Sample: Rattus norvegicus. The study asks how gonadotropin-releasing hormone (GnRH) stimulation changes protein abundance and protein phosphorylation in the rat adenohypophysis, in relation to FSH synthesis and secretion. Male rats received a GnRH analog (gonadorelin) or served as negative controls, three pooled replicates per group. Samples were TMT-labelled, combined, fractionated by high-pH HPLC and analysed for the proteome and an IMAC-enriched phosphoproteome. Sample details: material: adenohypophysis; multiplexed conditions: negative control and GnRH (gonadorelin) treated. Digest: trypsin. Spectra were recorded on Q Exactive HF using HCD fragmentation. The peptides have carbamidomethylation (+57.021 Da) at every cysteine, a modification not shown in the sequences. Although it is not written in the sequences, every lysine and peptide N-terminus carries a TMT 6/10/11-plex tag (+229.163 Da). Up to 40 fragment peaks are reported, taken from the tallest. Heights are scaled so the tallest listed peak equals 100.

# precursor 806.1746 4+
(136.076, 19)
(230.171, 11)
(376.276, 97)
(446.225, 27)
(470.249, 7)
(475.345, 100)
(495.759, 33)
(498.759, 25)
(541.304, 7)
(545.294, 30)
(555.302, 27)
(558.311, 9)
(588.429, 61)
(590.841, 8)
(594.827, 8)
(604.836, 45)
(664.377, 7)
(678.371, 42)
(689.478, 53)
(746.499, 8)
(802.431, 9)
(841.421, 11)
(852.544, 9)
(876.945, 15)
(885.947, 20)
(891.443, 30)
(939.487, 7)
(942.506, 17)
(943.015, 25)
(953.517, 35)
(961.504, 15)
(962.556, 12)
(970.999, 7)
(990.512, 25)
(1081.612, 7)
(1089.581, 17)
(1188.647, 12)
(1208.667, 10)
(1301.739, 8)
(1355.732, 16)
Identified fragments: y1 +K at 376.276 | y2 +V at 475.345 | y3 +L at 588.429 | y4 +T at 689.478 | y5 +Y at 852.544 | y7 +DN at 1081.612 | b3 +DNV at 558.311 | b5 +PF at 802.431 | b6 +H at 939.487 | b6^2 at 470.249 | b7^2 +G at 498.759 | b8^2 +L at 555.302 | b9 +V at 1208.667 | b9^2 at 604.836 | b10 +F at 1355.732 | b10^2 at 678.371 | b14^2 at 885.947 | b16^2 +LG at 970.999 | b13-18^2 at 841.421 | b14-18^2 at 876.945 | immonium Y at 136.076 | tag ion at 230.171
Candidate: DNVPFHGLVFPCSALGAEDNYTLVK
Reliability: secure
PTMs: only the fixed ones | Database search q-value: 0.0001 | Taxon: Rattus norvegicus | Measured neutral mass: 3220.669 Da